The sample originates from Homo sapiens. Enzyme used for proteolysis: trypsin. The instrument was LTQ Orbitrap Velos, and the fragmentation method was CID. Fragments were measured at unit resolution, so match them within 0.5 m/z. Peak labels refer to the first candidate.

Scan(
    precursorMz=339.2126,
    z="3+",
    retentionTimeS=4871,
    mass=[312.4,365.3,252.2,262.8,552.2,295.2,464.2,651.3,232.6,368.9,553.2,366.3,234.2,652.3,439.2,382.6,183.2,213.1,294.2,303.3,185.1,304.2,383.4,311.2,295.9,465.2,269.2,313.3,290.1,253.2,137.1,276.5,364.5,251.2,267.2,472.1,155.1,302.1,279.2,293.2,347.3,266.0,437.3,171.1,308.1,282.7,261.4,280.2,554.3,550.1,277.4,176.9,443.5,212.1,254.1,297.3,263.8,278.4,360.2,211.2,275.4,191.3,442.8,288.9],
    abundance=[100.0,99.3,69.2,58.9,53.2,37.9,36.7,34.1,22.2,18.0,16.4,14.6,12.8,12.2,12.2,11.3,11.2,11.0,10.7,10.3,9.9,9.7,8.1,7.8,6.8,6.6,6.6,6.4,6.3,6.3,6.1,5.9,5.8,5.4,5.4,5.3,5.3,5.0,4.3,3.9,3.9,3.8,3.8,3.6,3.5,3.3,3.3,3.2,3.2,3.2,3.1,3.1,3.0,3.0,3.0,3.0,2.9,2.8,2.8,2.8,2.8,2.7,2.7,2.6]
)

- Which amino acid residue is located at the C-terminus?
  Lysine, K.

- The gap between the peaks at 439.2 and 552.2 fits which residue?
  Taking the difference yields 113.0, in agreement with leucine or isoleucine (L/I), residue mass 113.1.

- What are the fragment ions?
  155.1 = y1 +K(+8), 252.2 = y2 +P, 365.3 = y3 +I, 183.2 = y3^2, 464.2 = y4 +V, 232.6 = y4^2, 269.2 = b2 +MH, 439.2 = b4 +LG, 552.2 = b5 +L, 651.3 = b6 +V, 382.6 = b7^2 +I, 234.2 = y2-H2O, 366.3 = y3 M+1, 465.2 = y4 M+1, 553.2 = b5 M+1, 652.3 = b6 M+1

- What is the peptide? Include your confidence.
  MHLGLVIPK(+8) [firm, 99%]

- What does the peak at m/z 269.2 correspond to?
  The signal at m/z 269.2 corresponds to b2, namely the first 2 residues (MH), charge 1+.

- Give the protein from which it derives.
  Aspartyl/asparaginyl beta-hydroxylase (ASPH, Q12797), residues 689 to 697.

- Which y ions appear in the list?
  y1, y2, y3 and y4.